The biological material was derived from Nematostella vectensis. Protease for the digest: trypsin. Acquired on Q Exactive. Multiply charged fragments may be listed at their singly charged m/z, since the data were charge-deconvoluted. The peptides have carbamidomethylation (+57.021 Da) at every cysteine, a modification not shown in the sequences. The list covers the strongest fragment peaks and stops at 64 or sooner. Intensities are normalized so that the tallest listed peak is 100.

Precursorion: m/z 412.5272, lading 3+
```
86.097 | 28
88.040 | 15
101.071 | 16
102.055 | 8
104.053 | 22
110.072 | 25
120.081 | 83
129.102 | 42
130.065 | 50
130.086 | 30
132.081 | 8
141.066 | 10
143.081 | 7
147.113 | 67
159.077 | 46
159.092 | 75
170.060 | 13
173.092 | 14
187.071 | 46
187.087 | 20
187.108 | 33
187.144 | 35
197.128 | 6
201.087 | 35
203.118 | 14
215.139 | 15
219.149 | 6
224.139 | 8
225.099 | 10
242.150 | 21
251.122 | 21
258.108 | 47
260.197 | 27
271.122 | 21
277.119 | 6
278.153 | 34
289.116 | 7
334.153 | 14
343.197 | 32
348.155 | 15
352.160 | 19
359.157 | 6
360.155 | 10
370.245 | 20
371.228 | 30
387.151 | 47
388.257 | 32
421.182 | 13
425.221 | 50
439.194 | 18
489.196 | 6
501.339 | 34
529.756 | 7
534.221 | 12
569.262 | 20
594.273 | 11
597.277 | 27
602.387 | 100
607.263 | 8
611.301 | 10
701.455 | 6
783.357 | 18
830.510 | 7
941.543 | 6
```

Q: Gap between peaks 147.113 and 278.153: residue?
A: The observed gap, 131.040, agrees with the residue mass of methionine (M), 131.040.

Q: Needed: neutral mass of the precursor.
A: The calculation (m/z − 1.00728) × 3 returns 1234.560 Da.

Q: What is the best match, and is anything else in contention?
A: DVHSWWFMK, secure, 99%

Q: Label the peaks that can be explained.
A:
147.11: y1
278.15: y2
425.22: y3
611.30: y4
352.16: b3
439.19: b4
129.10: y1-H2O
130.09: y1-NH3
594.27: y4-NH3
334.15: b3-H2O
421.18: b4-H2O
607.26: b5-H2O
88.04: a1
187.11: a2
104.05: imm. M
110.07: imm. H
120.08: imm. F
159.09: imm. W

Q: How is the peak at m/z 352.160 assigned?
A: m/z 352.160 is labelled b3, which refers to the first 3 residues (DVH), charge 1+.

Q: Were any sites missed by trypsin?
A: No.

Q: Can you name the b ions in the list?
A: b3 and b4.

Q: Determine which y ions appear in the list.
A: y1, y2, y3 and y4.